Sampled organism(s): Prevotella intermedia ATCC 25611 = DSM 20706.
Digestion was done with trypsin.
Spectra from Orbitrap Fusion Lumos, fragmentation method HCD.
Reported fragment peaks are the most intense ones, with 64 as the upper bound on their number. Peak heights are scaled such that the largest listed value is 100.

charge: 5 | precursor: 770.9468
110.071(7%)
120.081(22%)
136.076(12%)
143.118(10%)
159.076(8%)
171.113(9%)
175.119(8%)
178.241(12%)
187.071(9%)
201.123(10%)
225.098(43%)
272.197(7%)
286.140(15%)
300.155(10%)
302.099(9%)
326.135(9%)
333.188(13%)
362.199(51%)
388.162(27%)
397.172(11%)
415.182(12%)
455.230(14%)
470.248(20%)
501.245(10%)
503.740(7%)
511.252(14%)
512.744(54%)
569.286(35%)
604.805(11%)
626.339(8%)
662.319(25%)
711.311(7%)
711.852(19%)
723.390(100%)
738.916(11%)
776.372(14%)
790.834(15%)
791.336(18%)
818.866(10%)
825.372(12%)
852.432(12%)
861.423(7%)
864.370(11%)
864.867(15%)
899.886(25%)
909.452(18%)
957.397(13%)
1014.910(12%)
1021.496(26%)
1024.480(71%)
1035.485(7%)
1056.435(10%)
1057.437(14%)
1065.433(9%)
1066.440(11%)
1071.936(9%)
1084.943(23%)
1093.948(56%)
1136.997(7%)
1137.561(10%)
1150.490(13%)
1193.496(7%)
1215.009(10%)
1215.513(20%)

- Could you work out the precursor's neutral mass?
  Taking the proton mass 1.00728 off the m/z and then multiplying by 5 gives 3849.698 Da.

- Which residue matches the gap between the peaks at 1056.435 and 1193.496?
  The gap is 137.061, which matches histidine (H), residue mass 137.059.

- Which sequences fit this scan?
  SHYIYDNYHLNC(cam)FADDTGLEVDALN(deam)GEPGVHSAR 99%

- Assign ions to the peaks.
  immonium H (110.071); immonium F (120.081); immonium Y (136.076); GL-CO internal (143.118); TG internal (159.076); GL internal (171.113); y1 (175.119); AD internal (187.071); b2 (225.098); VDA internal (286.140); GLE internal (300.155); ADD internal (302.099); y3 (333.188); y7(2+) (362.199); b3 (388.162); EVDA internal (415.182); y9(2+) (455.230); y4 (470.248); b4 (501.245); y10-H2O(2+) (503.740); y10(2+) (512.744); y11(2+) (569.286); y12(2+) (604.805); y6 (626.339); y13(2+) (662.319); y14(2+) (711.852); y7 (723.390); y15(2+) (776.372); b12(2+) (790.834); b12(2+) isotope (791.336); y8 (852.432); y17(2+) (861.423); b13(2+) (864.370); b13(2+) isotope (864.867); b14(2+) (899.886); y9 (909.452); b15(2+) (957.397); b16(2+) (1014.910); y10 (1024.480); b8 (1056.435); b17(2+) (1065.433); b18-H2O(2+) (1084.943); b18(2+) (1093.948); y11 (1137.561); b19(2+) (1150.490); b9 (1193.496); b20(2+) (1215.009); b20(2+) isotope (1215.513)

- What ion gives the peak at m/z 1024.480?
  The signal at m/z 1024.480 is annotated y10: the last 10 residues (NGEPGVHSAR), charge 1+.

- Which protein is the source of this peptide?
  dITP/XTP pyrophosphatase (CTI18_02915, A0A2G8IA84), residues 53 to 86; number of other genes with the same peptide: 11.